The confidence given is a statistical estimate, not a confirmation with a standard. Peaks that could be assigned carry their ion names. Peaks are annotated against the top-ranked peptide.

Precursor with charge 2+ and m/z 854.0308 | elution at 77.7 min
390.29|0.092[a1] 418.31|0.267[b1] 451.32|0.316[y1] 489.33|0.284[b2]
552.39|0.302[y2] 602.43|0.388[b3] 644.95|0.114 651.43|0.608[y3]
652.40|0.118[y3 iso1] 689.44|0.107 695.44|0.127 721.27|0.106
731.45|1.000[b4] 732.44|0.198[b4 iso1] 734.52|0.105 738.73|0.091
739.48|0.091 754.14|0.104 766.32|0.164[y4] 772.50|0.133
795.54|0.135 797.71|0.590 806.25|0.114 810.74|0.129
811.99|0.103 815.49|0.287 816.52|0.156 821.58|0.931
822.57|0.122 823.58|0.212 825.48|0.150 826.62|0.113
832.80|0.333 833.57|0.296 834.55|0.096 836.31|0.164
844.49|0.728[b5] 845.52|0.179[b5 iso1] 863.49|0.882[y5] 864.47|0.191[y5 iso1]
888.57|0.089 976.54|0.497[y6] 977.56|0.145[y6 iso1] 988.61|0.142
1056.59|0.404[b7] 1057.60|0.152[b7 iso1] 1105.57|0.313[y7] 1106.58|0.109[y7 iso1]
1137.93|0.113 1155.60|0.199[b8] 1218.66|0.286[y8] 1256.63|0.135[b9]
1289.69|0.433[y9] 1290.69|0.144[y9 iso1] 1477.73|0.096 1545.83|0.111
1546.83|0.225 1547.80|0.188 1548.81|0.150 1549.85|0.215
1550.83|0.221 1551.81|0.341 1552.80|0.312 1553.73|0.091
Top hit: (+304.21)-LALELPDVTK(+304.21)
Confidence: near certain
Other candidates: none found
Theoretical neutral mass: 1706.0475 Da; Matched intensity: 54%; Cleavages seen: 9 of 9; Species: Homo sapiens; Observed mass: 1706.047 Da; Order taken from the database: none

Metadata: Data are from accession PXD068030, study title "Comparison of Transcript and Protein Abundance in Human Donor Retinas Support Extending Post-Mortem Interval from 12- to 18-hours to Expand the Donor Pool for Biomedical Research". Sample organism: Homo sapiens. Experimental condition: material: retina (macular punch inferior to fovea); mixed in multiplex: post-mortem interval 12 h and 18 h, 7 donors; fraction: high pH fraction 31% acetonitrile. The enzyme used for digestion was trypsin. Fragmentation was carried out by CID, with Orbitrap Eclipse as the instrument. The fragment scans are low resolution (about ±0.5 m/z).